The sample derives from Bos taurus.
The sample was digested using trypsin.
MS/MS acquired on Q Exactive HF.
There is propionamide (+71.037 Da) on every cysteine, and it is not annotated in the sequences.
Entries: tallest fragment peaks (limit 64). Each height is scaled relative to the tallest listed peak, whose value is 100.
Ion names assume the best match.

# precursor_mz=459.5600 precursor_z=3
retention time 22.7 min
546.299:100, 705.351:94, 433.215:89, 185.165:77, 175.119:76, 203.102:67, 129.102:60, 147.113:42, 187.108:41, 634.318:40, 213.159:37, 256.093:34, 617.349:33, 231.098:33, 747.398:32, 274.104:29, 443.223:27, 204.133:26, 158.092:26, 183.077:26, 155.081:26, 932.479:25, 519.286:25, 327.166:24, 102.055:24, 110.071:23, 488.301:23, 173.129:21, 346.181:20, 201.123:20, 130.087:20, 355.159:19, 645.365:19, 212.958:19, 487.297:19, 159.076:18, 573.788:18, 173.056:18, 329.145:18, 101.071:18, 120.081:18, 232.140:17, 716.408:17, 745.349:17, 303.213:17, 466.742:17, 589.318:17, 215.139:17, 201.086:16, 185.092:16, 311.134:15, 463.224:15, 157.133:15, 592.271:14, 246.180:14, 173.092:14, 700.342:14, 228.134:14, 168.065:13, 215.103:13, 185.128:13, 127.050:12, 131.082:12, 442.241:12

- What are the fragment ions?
  175.119 [y1 +R], 303.213 [y2 +K], 519.286 [y4 +SE], 634.318 [y5 +D], 747.398 [y6 +L], 932.479 [y8 +NA], 466.742 [y8^2], 573.788 [y10^2 +DV], 231.098 [b2 +TE], 158.092 [y1-NH3], 203.102 [a2], 329.145 [DVN internal], 102.055 [imm(E)]

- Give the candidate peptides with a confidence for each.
  TEDVNALDSEKR
Conf.: secure, 99%

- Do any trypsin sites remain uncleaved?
  Count: 1. Location: after K11.

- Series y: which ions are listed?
  y1, y2, y4, y5, y6, y8 and y10.

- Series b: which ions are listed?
  b2.

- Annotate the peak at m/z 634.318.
  The ion at m/z 634.318 is y5, corresponding to the last 5 residues (DSEKR), charge 1+.